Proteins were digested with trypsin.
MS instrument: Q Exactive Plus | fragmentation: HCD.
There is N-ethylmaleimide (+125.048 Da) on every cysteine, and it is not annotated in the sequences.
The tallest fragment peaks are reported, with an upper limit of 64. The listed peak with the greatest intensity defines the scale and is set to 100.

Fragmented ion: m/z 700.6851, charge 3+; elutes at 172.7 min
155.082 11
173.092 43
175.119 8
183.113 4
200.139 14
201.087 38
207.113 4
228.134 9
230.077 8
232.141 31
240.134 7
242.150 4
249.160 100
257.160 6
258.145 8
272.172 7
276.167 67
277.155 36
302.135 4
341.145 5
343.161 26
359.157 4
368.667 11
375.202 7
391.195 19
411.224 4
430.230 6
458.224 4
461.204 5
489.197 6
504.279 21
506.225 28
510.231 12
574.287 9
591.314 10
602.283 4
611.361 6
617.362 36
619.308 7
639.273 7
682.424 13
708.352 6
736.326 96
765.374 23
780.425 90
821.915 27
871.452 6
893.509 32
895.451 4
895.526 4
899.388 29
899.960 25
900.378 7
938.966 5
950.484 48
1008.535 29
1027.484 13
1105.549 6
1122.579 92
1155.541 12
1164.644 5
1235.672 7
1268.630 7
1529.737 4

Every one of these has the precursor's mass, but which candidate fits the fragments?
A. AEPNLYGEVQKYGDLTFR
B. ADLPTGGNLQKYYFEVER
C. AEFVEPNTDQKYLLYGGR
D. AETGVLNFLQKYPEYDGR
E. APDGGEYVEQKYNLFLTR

D fits best. Matched b and y ions by option: 3 for A, 1 for B, 4 for C, 21 for D and 3 for E.

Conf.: firm
Labelled peaks: y1 = 175.119, y2 = 232.141, y4 = 510.231, y5 = 639.273, y6 = 736.326, y6++ = 368.667, y7 = 899.388, y8 = 1027.484, y9 = 1155.541, y10 = 1268.630, y11++ = 708.352, y12 = 1529.737, y12++ = 765.374, y13++ = 821.915, y14++ = 871.452, y15++ = 899.960, y16++ = 950.484, b2 = 201.087, b3 = 302.135, b4 = 359.157, b5 = 458.224, b4-H2O = 341.145, a2 = 173.092, a5 = 430.230, int. TGV-H2O = 240.134, int. TGV = 258.145, int. LNF = 375.202
Looks chimeric with: YLNDLYILDTR, 2+, precursor 699.87. Ions: y2 = 276.167, b2 = 277.155, b3 = 391.195, y4 = 504.279, b4 = 506.225, y5 = 617.362, b5 = 619.308, y6 = 780.425, y7 = 893.509, b7 = 895.451, b8 = 1008.535, y9 = 1122.579, y10 = 1235.672